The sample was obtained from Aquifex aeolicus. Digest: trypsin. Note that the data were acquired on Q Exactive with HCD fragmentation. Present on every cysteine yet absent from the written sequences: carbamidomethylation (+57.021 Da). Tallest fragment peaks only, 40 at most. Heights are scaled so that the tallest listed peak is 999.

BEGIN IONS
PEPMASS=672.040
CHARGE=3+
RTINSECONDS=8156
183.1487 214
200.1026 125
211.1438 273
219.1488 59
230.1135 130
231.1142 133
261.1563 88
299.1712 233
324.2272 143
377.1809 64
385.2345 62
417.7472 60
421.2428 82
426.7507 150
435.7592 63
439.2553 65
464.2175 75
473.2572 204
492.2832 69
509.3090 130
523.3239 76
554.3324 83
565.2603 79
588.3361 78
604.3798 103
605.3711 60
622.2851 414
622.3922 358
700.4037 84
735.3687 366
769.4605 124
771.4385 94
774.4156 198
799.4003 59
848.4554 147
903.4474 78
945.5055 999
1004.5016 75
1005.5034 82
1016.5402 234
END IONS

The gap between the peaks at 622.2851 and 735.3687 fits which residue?
Delta = 113.0836; match: leucine or isoleucine (L/I) (residue mass 113.0841).

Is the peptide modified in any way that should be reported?
No, none to report.

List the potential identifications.
QAVPLIFTQAPLIGTGMEK
ID confidence: 0.99

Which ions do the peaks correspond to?
int. PL-CO 183.15
b2 200.10
int. PL 211.14
int. TQ 230.11
b3 299.17
int. PLI 324.23
int. FTQ 377.18
y4 464.22
y9 2+ 473.26
b5-NH3 492.28
b5 509.31
y5 565.26
b6-H2O 604.38
b6-NH3 605.37
y6 622.29
b6 622.39
int. PLIFTQ 700.40
y7 735.37
b7 769.46
y8 848.46
y9 945.51
y10 1016.54

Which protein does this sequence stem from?
DNA-directed RNA polymerase subunit beta (rpoB, O67762), residues 769 to 787.

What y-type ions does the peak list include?
y4, y5, y6, y7, y8, y9 and y10.